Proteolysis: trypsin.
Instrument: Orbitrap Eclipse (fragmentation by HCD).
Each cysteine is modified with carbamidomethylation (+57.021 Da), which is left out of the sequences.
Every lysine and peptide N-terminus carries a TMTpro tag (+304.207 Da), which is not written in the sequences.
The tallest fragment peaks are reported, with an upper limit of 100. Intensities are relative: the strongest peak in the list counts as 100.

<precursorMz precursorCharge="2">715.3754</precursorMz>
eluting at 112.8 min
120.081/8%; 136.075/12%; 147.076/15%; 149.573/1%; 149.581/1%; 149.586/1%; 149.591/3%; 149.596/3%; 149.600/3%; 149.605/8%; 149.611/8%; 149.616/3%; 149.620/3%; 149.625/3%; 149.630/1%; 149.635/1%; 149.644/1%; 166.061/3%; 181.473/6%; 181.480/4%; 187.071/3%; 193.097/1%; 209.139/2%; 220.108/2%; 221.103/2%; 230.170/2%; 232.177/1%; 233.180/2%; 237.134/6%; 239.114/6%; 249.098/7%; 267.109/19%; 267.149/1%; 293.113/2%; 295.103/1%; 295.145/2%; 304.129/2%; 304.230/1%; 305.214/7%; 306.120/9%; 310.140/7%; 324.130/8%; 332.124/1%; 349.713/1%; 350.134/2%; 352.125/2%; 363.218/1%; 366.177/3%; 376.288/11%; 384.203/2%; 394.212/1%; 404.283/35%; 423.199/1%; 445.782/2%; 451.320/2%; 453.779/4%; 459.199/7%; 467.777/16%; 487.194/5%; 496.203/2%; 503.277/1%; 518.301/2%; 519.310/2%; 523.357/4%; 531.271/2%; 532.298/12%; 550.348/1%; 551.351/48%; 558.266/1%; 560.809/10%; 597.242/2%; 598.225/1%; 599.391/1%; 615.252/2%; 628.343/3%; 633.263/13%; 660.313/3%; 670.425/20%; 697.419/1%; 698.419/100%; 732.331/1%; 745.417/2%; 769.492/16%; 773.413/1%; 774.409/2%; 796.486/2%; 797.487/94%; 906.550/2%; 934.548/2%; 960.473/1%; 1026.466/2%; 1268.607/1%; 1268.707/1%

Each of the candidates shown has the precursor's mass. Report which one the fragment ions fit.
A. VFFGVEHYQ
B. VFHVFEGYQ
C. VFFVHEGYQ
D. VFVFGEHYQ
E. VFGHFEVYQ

The peptide is VFFVHEGYQ (C).

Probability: 0.99
Ion assignments: imm F at 120.08, imm Y at 136.08, y1 at 147.08, int EG at 187.07, int VH-CO at 209.14, int VH at 237.13, int HE-CO at 239.11, int HE-H2O at 249.10, int HE at 267.11, int FF-CO at 267.15, y2-NH3 at 293.11, int FF at 295.15, tag ion at 305.21, int HEG-H2O at 306.12, y2 at 310.14, int HEG at 324.13, y3-NH3 at 350.13, int VHE at 366.18, a1 at 376.29, int FVH at 384.20, int FFV at 394.21, b1 at 404.28, int VHEG at 423.20, b5^2 at 467.78, int HEGY at 487.19, y4 at 496.20, a2 at 523.36, int FFVH at 531.27, b6^2 at 532.30, b2 at 551.35, b7^2 at 560.81, y5-H2O at 615.25, y5 at 633.26, a3 at 670.43, b3 at 698.42, y6 at 732.33, a4 at 769.49, b4 at 797.49, a5 at 906.55, b5 at 934.55, y8 at 1026.47